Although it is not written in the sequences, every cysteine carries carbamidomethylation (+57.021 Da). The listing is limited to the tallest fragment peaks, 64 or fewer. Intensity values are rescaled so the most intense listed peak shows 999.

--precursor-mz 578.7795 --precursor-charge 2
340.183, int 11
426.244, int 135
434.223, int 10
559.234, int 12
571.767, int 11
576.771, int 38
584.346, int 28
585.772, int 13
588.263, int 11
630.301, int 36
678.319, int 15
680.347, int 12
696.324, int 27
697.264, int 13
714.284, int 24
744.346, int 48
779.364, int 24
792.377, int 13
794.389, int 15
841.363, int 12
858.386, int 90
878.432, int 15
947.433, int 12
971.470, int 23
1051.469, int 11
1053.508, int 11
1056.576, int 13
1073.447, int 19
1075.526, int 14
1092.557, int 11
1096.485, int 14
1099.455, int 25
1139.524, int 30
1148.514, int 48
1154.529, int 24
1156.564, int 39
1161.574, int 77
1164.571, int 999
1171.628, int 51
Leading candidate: ANINNGM[+15.9949]PPGR [firm]
Modified residues: oxidation on M7; Elemental formula: C46H77N17O16S; Precursor error: -0.9 ppm; Share of listed intensity explained: 19%; Cleavages seen: 5 of 10; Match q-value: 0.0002; Precursor neutral mass: 1155.544 Da; Order not shown by the fragments: A1-N2, G6-M7, P8-R11
What each peak is: y4 426.24 | y6 630.30 | y7-CH4SO 680.35 | b7-NH3 714.28 | y7 744.35 | y8-CH4SO 794.39 | y8-NH3 841.36 | y8 858.39 | y9 971.47

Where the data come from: The sample comes from Mus musculus. The digestion used trypsin. Run on timsTOF Pro 2. Where isotope peaks gave a fragment's charge, it was converted to its singly charged m/z.